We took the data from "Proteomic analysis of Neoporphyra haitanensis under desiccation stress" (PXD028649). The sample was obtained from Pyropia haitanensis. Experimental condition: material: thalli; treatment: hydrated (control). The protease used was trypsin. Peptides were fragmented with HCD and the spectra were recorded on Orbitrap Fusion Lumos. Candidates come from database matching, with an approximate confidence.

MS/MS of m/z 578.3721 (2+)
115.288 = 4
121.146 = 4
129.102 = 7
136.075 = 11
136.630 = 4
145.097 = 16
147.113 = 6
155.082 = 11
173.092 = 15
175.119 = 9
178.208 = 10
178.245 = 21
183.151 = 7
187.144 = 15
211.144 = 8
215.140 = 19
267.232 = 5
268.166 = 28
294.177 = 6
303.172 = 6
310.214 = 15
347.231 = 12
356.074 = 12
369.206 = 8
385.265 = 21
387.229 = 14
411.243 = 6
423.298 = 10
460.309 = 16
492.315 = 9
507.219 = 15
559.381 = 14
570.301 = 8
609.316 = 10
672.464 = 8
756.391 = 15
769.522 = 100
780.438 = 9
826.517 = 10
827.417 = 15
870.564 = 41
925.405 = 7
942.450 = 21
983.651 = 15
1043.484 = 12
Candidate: ATLTPLVLSLK
P(correct): 99%
Molecular formula: C54H98N12O15 | Monoisotopic mass: 1154.7275 Da | Intensity explained: 64% | Measured neutral mass: 1154.730 Da
Matched peaks: {"y1-18": 129.102, "a2": 145.097, "y1": 147.113, "b2-18": 155.082, "b2": 173.092, "PL-28 internal": 183.151, "TL-28 internal": 187.144, "PL internal": 211.144, "TL internal": 215.140, "b3-18": 268.166, "PLV internal": 310.214, "y3": 347.231, "b4-18": 369.206, "y7^2+": 385.265, "b4": 387.229, "PLVL internal": 423.298, "y4": 460.309, "y5": 559.381, "y6": 672.464, "y7": 769.522, "y8": 870.564, "y9": 983.651}